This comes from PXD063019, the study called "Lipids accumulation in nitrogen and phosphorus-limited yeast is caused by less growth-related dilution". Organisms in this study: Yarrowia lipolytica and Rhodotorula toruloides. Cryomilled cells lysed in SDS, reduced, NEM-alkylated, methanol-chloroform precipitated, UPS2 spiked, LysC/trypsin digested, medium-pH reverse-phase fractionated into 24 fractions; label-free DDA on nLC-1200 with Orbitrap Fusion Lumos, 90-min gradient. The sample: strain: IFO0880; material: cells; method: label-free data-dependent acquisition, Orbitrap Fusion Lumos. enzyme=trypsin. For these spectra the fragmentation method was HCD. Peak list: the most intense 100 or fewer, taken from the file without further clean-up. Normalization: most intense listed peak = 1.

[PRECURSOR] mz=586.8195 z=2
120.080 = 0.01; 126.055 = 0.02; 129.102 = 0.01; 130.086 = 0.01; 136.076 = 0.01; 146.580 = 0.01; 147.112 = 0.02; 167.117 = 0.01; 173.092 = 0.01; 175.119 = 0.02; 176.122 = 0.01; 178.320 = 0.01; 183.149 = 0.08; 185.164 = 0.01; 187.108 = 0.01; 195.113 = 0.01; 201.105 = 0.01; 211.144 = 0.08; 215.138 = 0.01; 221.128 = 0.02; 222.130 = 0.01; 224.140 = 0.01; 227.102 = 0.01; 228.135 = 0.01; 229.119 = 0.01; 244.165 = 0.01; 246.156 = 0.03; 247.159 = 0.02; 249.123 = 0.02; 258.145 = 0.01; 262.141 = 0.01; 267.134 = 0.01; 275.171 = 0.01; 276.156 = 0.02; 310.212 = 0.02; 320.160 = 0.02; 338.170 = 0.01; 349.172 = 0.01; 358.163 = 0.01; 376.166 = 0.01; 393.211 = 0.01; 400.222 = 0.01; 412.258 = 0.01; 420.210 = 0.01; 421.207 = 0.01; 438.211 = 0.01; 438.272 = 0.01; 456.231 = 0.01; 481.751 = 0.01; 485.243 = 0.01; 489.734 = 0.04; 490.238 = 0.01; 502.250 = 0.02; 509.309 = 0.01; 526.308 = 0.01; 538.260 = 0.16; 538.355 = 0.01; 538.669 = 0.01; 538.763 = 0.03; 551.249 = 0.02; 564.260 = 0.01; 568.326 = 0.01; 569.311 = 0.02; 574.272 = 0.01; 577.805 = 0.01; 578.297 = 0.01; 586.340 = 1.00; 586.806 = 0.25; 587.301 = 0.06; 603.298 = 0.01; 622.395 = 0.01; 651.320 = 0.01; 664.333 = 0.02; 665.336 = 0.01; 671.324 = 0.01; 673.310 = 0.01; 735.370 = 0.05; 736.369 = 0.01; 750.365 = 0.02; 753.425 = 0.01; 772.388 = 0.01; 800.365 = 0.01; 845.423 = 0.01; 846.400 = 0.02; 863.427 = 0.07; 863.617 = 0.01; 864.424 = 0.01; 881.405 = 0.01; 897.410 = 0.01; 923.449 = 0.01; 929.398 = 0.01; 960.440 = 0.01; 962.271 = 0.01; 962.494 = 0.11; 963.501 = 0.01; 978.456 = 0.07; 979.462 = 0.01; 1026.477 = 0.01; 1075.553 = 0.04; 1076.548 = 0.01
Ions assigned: 147.112 (y1+), 262.141 (y2+), 349.172 (y3+), 420.210 (y4+), 551.249 (y5+), 664.333 (y6+), 735.370 (y7+), 863.427 (y8+), 962.494 (y9+), 481.751 (y9++), 211.144 (b2+), 310.212 (b3+), 438.272 (b4+), 509.309 (b5+), 622.395 (b6+), 753.425 (b7+), 129.102 (y1-H2O+), 130.086 (y1-NH3+), 845.423 (y8-H2O+), 846.400 (y8-NH3+), 183.149 (a2+), 228.135 (int. VQ), 412.258 (int. LVQA), 665.336 (y6+ isotope), 736.369 (y7+ isotope), 864.424 (y8+ isotope), 963.501 (y9+ isotope)
Interpretation: PLVQALMASDK
Chance of being right: 99%
Chemical formula: C51H89N13O16S | Monoisotopic mass: 1171.6271 Da | Precursor mass error: -2.3 ppm | Explained intensity: 22% | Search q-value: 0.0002